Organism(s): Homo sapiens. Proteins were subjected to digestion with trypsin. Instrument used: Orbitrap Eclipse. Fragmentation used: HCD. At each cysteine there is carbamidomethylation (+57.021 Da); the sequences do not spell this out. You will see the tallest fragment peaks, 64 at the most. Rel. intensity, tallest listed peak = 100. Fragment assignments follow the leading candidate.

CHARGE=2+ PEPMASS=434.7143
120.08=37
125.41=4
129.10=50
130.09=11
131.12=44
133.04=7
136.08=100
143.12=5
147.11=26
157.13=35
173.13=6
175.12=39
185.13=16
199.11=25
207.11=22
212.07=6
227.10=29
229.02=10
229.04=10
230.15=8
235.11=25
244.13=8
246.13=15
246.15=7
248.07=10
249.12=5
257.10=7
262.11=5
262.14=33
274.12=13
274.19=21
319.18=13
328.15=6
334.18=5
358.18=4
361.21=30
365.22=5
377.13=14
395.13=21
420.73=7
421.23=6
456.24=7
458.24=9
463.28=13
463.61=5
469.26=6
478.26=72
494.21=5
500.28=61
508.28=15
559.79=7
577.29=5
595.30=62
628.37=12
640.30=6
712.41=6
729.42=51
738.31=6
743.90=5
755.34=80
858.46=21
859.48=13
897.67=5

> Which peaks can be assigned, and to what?
y1 147.11; y2 262.14; y3 361.21; y4 508.28; y5 595.30; y6 755.34; b2 274.12; y1-H2O 129.10; y1-NH3 130.09; y2-H2O 244.13; y6-NH3 738.31; a2 246.13; internal SFV 334.18; internal CSFV 494.21; imm. F 120.08; imm. C(cam) 133.04

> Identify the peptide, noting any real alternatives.
LCSFVDK
Confidence in the match: very strong